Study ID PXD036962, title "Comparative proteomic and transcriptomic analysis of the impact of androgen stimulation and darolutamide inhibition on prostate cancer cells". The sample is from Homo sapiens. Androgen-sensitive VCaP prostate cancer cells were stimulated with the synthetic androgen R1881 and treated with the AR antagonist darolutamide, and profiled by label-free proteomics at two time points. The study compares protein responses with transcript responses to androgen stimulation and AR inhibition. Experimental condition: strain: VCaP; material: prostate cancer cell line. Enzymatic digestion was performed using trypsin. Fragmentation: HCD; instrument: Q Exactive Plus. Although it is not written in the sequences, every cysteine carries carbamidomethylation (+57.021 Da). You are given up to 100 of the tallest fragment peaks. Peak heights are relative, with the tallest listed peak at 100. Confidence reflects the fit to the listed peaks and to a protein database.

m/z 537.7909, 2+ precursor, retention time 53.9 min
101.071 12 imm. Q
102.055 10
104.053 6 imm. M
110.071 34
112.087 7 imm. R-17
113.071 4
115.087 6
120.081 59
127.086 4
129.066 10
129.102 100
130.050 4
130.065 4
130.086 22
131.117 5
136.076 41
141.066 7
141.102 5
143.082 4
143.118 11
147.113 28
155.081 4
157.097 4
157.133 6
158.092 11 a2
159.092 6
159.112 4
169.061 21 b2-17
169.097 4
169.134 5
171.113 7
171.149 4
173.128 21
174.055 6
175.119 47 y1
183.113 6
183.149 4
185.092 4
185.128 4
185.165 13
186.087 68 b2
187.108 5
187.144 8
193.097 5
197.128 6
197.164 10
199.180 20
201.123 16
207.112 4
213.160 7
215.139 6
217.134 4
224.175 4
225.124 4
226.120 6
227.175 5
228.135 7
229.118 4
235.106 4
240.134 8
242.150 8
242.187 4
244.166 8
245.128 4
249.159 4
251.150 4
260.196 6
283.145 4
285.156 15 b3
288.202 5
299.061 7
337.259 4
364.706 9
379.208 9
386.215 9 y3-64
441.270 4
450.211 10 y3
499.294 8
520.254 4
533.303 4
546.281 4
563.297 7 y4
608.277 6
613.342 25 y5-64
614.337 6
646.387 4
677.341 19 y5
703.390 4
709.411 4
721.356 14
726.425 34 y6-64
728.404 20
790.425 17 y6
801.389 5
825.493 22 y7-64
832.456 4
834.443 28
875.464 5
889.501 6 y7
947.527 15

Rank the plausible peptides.
#1 GQVLNIQM(ox)R - high

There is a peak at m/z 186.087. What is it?
At m/z 186.087 the ion is b2, which denotes the first 2 residues (GQ), charge 1+.